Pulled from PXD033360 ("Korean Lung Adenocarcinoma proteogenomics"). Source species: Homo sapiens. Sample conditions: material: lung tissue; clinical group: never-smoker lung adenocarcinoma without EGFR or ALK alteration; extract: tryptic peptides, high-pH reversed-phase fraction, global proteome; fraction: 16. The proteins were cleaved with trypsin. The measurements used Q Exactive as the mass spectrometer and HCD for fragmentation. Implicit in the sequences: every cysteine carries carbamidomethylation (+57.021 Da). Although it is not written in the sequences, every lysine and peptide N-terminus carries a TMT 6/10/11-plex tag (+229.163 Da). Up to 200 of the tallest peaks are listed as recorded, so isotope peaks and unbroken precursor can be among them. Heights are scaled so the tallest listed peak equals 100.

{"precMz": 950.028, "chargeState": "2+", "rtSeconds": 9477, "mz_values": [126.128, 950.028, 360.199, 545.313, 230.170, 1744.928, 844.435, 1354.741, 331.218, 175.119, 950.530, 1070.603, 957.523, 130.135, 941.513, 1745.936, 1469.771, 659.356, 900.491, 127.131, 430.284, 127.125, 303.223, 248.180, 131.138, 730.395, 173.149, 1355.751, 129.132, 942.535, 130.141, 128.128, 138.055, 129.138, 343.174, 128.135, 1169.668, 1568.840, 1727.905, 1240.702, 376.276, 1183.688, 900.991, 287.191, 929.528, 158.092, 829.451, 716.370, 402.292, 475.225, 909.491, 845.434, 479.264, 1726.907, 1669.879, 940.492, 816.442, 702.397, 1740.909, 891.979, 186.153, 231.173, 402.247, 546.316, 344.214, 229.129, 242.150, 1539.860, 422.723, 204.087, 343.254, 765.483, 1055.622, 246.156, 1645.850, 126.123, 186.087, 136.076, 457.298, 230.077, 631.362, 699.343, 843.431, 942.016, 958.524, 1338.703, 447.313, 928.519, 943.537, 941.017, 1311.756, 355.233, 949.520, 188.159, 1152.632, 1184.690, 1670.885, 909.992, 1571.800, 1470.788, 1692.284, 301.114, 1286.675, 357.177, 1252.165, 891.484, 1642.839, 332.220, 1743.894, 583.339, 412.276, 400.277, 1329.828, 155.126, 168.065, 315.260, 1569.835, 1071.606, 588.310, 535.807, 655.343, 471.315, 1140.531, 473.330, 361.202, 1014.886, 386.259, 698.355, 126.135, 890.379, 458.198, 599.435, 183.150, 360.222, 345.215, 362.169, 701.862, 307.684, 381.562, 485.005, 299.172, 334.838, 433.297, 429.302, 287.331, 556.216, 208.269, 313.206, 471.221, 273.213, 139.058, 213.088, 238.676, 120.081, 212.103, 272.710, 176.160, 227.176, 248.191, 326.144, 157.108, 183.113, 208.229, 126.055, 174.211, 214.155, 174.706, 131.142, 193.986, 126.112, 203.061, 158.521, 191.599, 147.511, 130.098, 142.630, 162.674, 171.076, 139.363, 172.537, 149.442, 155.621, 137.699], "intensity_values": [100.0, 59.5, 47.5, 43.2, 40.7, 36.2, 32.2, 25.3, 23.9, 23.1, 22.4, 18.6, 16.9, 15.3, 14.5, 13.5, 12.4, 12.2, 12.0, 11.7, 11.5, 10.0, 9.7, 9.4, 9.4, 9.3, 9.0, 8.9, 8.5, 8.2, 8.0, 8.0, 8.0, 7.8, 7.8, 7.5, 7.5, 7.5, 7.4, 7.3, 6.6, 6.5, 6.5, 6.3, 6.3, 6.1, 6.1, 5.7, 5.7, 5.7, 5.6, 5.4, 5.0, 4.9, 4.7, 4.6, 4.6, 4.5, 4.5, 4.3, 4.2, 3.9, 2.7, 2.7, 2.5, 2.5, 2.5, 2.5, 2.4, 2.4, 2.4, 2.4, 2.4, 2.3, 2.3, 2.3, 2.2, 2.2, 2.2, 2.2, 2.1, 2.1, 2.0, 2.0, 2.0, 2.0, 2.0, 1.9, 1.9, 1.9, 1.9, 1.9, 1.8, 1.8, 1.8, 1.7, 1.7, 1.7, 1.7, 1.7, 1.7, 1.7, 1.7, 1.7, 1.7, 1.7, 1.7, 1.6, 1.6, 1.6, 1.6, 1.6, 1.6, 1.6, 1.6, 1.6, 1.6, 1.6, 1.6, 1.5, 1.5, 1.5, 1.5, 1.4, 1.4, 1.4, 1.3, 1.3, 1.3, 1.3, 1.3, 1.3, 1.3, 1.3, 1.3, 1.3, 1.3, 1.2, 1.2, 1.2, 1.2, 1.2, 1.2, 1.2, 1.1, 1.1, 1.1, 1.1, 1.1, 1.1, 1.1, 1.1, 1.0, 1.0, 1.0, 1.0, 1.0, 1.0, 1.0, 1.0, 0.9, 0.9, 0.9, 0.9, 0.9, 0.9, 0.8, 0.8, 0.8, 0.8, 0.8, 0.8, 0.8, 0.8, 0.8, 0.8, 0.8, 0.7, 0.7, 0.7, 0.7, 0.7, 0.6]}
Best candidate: TVDNANILLQIDNAR
Probability: 99%
Lower-ranked matches: nothing close
Elemental formula: C78[13C]4H140N23[15N]O27 | Matched intensity: 75% | Cleavages seen: 14 of 14 | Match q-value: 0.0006 | From protein: Keratin, type I cytoskeletal 17 (KRT17, Q04695) | Organism: Homo sapiens | Precursor neutral mass: 1898.041 Da
Annotation: 126.123 is reporter | 126.128 is reporter | 126.135 is reporter | 127.125 is reporter | 127.131 is reporter | 128.128 is reporter | 128.135 is reporter | 129.132 is reporter | 129.138 is reporter | 130.135 is reporter | 130.141 is reporter | 131.138 is reporter | 131.142 is reporter | 157.108 is y1-H2O+ | 158.092 is y1-NH3+ | 175.119 is y1+ | 186.087 is NA internal | 214.155 is LQ-CO internal | 227.176 is IL internal | 229.129 is y2-NH3+ | 230.077 is DN internal | 230.170 is whole tag | 231.173 is whole tag isotope | 242.150 is LQ internal | 246.156 is y2+ | 299.172 is ANI internal | 301.114 is DNA internal | 303.223 is a1+ | 331.218 is b1+ | 332.220 is b1+ isotope | 343.174 is y3-NH3+ | 355.233 is LLQ internal | 357.177 is QID internal | 360.199 is y3+ | 361.202 is y3+ isotope | 402.292 is a2+ | 412.276 is b2-H2O+ | 430.284 is b2+ | 458.198 is y4-NH3+ | 471.221 is QIDN internal | 475.225 is y4+ | 545.313 is b3+ | 546.316 is b3+ isotope | 588.310 is y5+ | 631.362 is a4+ | 659.356 is b4+ | 698.355 is y6-H2O+ | 699.343 is y6-NH3+ | 702.397 is a5+ | 716.370 is y6+ | 730.395 is b5+ | 816.442 is a6+ | 829.451 is y7+ | 844.435 is b6+ | 845.434 is b6+ isotope | 929.528 is a7+ | 940.492 is b7-NH3+ | 941.017 is parent-H2O++ | 941.513 is parent-NH3++ | 942.016 is parent-NH3++ isotope | 942.535 is y8+ | 943.537 is y8+ isotope | 950.028 is parent++ | 950.530 is parent++ isotope | 957.523 is b7+ | 958.524 is b7+ isotope | 1055.622 is y9+ | 1070.603 is b8+ | 1071.606 is b8+ isotope | 1152.632 is y10-NH3+ | 1169.668 is y10+ | 1183.688 is b9+ | 1184.690 is b9+ isotope | 1240.702 is y11+ | 1311.756 is b10+ | 1354.741 is y12+ | 1355.751 is y12+ isotope | 1469.771 is y13+ | 1539.860 is b12+ | 1568.840 is y14+ | 1569.835 is y14+ isotope